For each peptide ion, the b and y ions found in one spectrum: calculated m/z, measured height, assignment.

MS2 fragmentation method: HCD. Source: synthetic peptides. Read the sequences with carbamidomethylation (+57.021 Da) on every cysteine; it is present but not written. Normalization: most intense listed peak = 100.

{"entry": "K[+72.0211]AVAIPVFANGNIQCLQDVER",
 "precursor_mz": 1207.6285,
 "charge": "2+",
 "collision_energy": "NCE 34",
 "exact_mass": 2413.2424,
 "peaks": [[175.119,40,"y1+"],[272.160,39,"b2+"],[371.229,100,"b3+"],[403.230,17,"y3+"],[442.266,70,"b4+"],[555.350,12,"b5+"],[759.400,8,"y6+"],[1331.637,12,"y11+"]]}

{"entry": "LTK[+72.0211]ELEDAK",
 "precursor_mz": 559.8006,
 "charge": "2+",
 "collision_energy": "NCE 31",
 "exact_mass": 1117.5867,
 "peaks": [[147.113,39,"y1+"],[215.139,42,"b2+"],[218.150,91,"y2+"],[288.155,10,"y5++"],[333.177,29,"y3+"],[415.255,14,"b3+"],[452.735,28,"y7++"],[462.219,19,"y4+"],[503.259,41,"y8++"],[544.298,20,"b4+"],[575.304,48,"y5+"],[657.382,1,"b5+"],[704.346,89,"y6+"],[901.451,3,"b7+"],[904.462,100,"y7+"],[972.488,1,"b8+"],[1005.510,51,"y8+"]]}

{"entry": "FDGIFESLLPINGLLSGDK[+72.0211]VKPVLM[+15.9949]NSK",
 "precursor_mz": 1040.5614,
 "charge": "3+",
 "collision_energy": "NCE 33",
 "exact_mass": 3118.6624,
 "peaks": [[263.103,33,"b2+"],[320.124,100,"b3+"],[433.208,35,"b4+"],[495.223,25,"y4+"],[802.440,15,"y14++"],[804.428,95,"y7+"],[932.523,44,"y8+"],[944.514,19,"y17++"],[1031.592,18,"y9+"],[1049.583,79,"y19++"],[1106.125,21,"y20++"],[1403.756,32,"y12+"],[1490.788,48,"y13+"]]}

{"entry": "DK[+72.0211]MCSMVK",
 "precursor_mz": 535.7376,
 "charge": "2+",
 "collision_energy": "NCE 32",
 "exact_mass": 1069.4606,
 "peaks": [[147.113,69,"y1+"],[246.181,25,"y2+"],[316.150,100,"b2+"],[377.222,12,"y3+"],[447.191,14,"b3+"],[464.254,36,"y4+"],[755.325,1,"y6+"],[955.441,1,"y7+"]]}

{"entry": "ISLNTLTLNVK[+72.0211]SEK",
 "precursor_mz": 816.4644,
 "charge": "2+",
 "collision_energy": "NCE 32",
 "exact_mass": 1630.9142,
 "peaks": [[147.113,26,"y1+"],[201.123,51,"b2+"],[276.155,15,"y2+"],[314.207,21,"b3+"],[363.187,43,"y3+"],[428.250,24,"b4+"],[529.298,10,"b5+"],[552.319,1,"y9++"],[563.304,47,"y4+"],[602.843,3,"y10++"],[635.374,1,"b11++"],[662.372,13,"y5+"],[743.430,1,"b7+"],[776.415,48,"y6+"],[856.514,3,"b8+"],[889.499,33,"y7+"],[970.557,1,"b9+"],[990.547,100,"y8+"],[1069.625,3,"b10+"],[1103.631,45,"y9+"],[1204.678,18,"y10+"],[1318.721,42,"y11+"],[1356.773,1,"b12+"],[1431.805,3,"y12+"],[1518.837,4,"y13+"]]}

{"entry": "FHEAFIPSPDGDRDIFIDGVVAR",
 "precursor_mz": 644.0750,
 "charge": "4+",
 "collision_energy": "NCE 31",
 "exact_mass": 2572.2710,
 "peaks": [[175.119,36,"y1+"],[243.111,1,"b4++"],[246.156,6,"y2+"],[285.135,33,"b2+"],[345.224,20,"y3+"],[414.177,21,"b3+"],[421.713,3,"b7++"],[459.249,2,"y12+++"],[478.256,3,"y13+++"],[485.214,27,"b4+"],[495.293,3,"y9++"],[501.314,79,"y5+"],[513.756,2,"b9++"],[548.950,10,"y15+++"],[552.806,3,"y10++"],[610.311,19,"y17+++"],[616.341,63,"y6+"],[632.283,80,"b5+"],[688.370,4,"y12++"],[716.881,31,"y13++"],[729.425,10,"y7+"],[743.692,5,"b20+++"],[745.367,66,"b6+"],[774.394,20,"y14++"],[800.394,4,"b22+++"],[809.408,1,"y22+++"],[822.921,100,"y15++"],[849.400,2,"b15++"],[866.437,47,"y16++"],[876.494,2,"y8+"],[914.963,47,"y17++"],[922.934,10,"b16++"],[971.505,1,"y18++"],[979.476,3,"b17++"],[989.578,8,"y9+"],[1104.605,1,"y10+"],[1141.531,1,"b10+"],[1260.706,1,"y11+"]]}

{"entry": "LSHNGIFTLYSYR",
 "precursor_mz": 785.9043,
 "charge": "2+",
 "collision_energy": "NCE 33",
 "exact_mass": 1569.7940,
 "peaks": [[175.119,30,"y1+"],[201.123,19,"b2+"],[338.182,28,"y2+"],[425.214,15,"y3+"],[452.225,12,"b4+"],[509.247,17,"b5+"],[588.278,20,"y4+"],[622.331,4,"b6+"],[685.846,27,"y11++"],[701.362,11,"y5+"],[729.362,7,"y12++"],[802.409,29,"y6+"],[949.478,90,"y7+"],[1062.562,11,"y8+"],[1119.583,88,"y9+"],[1233.626,100,"y10+"]]}

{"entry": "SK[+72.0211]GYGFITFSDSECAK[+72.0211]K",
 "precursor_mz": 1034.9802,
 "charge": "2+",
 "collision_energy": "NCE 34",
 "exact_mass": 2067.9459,
 "peaks": [[147.113,20,"y1+"],[288.155,56,"b2+"],[345.177,100,"b3+"],[347.229,29,"y2+"],[418.266,29,"y3+"],[1561.720,14,"y13+"]]}

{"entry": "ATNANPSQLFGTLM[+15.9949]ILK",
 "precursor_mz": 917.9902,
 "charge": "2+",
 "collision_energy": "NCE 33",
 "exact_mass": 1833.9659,
 "peaks": [[147.113,22,"y1+"],[173.092,15,"b2+"],[260.197,30,"y2+"],[287.135,57,"b3+"],[358.172,51,"b4+"],[373.281,8,"y3+"],[472.215,18,"b5+"],[520.316,20,"y4+"],[633.400,14,"y5+"],[734.448,10,"y6+"],[791.470,42,"y7+"],[938.538,56,"y8+"],[1051.622,31,"y9+"],[1179.681,9,"y10+"],[1266.713,17,"y11+"],[1363.765,100,"y12+"],[1477.808,11,"y13+"]]}